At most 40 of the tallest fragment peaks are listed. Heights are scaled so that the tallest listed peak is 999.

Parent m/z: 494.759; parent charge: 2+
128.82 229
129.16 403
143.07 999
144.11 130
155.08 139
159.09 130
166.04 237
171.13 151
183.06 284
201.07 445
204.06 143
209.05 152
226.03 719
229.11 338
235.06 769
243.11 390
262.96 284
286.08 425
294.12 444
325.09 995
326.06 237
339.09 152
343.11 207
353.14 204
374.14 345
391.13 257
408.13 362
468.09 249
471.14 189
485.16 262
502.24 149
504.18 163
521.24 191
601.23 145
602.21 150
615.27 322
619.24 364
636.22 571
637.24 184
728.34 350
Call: [-17.0265]-QAGIDLNKF - 99%
Modified residues: cyclisation to pyroglutamate on the N-terminus
Elemental formula: C45H69N11O14
Cleavages seen: 6 of 8
Protein match: Large ribosomal subunit protein bL28 (rpmB, Q10X90)
Position in protein: 70-78
Observed mass: 987.503 Da
Order taken from the database: Q1-A2, G3-I4
Peak annotations: a2 at 155.08, y1 at 166.04, b2 at 183.06, y2 at 294.12, b4 at 353.14, y3-NH3 at 391.13, y3 at 408.13, b5 at 468.09, y4-NH3 at 504.18, y4 at 521.24, y5 at 636.22, y5+i at 637.24

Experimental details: Species: Trichodesmium erythraeum IMS101. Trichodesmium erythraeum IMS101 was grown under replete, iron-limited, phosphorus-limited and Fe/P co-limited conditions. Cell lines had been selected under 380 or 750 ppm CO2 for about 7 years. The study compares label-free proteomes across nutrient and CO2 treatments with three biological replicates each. The sample: strain: IMS101. The digestion used trypsin. The mass spectrometer was Orbitrap Fusion. Fragment tolerance: 0.5 m/z.